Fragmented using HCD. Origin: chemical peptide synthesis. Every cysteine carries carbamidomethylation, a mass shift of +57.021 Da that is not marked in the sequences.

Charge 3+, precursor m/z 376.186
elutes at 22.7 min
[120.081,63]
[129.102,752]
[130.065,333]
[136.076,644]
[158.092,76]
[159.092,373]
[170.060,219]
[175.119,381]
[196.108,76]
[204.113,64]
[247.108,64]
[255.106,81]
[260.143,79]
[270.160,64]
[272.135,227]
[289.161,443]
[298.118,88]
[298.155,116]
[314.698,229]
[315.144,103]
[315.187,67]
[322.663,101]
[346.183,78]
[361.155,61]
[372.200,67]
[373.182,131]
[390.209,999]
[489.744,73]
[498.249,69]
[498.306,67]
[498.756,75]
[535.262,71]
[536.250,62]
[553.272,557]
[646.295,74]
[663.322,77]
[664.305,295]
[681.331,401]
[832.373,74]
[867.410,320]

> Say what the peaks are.
y1	175.12
y2	289.16
y3	390.21
y4	553.27
y5	681.33
y6	867.41
b2	260.14
y1-17	158.09
y2-17	272.14
y3-18	372.20
y3-17	373.18
y4-18	535.26
y4-17	536.25
y5-18	663.32
y5-17	664.31
y7-17^2+	489.74
int. WQ	315.14
imm Y	136.08
imm W	159.09

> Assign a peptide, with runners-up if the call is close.
MKWQYTNR, very high

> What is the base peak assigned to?
The annotation at m/z 390.209 is y3, which stands for the last 3 residues (TNR), charge 1+.

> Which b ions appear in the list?
b2.

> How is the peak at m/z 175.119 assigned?
You are looking at y1 at m/z 175.119, which corresponds to the last residue (R), charge 1+.